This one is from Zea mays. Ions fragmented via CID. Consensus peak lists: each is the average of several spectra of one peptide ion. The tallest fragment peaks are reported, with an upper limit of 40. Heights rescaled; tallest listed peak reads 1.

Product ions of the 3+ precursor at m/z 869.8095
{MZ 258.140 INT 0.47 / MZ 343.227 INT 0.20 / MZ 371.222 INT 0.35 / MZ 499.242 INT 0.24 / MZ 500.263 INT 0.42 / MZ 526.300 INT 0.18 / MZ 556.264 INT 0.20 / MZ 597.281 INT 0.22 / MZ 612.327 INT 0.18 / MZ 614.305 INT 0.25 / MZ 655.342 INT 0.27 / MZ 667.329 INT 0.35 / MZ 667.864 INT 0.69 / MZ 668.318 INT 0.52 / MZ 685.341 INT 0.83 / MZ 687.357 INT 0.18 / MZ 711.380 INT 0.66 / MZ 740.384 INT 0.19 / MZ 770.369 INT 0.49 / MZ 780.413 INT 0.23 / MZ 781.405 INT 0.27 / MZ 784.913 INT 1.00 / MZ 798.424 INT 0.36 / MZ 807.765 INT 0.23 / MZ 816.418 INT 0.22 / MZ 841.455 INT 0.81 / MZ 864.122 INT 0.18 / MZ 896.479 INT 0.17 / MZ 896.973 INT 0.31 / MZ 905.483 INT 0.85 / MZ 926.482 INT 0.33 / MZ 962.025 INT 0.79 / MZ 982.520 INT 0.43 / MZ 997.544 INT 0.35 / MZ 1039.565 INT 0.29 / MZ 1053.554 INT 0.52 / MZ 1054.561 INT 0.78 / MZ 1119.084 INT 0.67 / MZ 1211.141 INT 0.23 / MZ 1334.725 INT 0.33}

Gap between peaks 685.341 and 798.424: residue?
Observed 113.083, residue mass 113.084, matched to leucine or isoleucine (L/I).

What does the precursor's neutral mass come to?
It comes to 2606.407 Da, via (m/z − 1.00728) × 3.

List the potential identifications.
SVAIENALQLFSPALAIVDEHLTR
Match probability: 99%
Lower-ranked matches: none in contention

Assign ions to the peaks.
258.14 -> b3 | 343.23 -> a4 | 371.22 -> b4 | 500.26 -> b5 | 526.30 -> y4 | 597.28 -> b6-NH3 | 614.31 -> b6 | 655.34 -> y5 | 667.33 -> b7-H2O | 667.86 -> y12^2+ | 668.32 -> b7-NH3 | 685.34 -> b7 | 711.38 -> y13^2+ | 770.37 -> y6 | 780.41 -> b8-H2O | 781.41 -> b8-NH3 | 784.91 -> y14^2+ | 798.42 -> b8 | 807.77 -> y22^3+ | 841.46 -> y15^2+ | 864.12 -> precursor-NH3^3+ | 896.48 -> y16-H2O^2+ | 896.97 -> y16-NH3^2+ | 905.48 -> y16^2+ | 926.48 -> b9 | 962.03 -> y17^2+ | 982.52 -> y8 | 997.54 -> y18^2+ | 1039.57 -> b10 | 1053.55 -> y9 | 1054.56 -> y19^2+ | 1119.08 -> y20^2+ | 1211.14 -> y22^2+ | 1334.73 -> y12